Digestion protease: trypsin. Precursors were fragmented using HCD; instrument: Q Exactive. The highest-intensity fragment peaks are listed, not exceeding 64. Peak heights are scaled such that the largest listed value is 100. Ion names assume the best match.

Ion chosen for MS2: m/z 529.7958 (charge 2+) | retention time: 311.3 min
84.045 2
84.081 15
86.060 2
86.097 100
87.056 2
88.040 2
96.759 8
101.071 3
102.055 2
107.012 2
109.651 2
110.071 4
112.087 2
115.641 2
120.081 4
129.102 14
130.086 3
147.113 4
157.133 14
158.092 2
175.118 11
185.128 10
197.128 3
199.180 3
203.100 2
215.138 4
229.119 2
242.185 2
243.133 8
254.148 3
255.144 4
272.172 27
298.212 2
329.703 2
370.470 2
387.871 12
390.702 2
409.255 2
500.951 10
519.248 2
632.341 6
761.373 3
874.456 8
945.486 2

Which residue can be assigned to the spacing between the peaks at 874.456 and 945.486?
The distance between the peaks is 71.030, which fits the residue mass of alanine (A), 71.037.

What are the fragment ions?
175.118 y1 +R; 519.248 y4 +EQS; 632.341 y5 +I; 761.373 y6 +E; 874.456 y7 +L; 945.486 y8 +A; 185.128 b2 +LA; 298.212 b3 +L; 158.092 y1-NH3; 157.133 a2; 215.138 int LE-CO; 243.133 int LE; 84.045 imm(E-H2O); 86.097 imm(L/I); 101.071 imm(Q); 102.055 imm(E); 112.087 imm(R-NH3)

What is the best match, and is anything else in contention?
{"LALEIEQSR": "99%"}

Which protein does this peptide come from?
PDZ domain-containing protein (TRIADDRAFT_13274, B3RY40, Trichoplax adhaerens), residues 123 to 131.

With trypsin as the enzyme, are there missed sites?
None.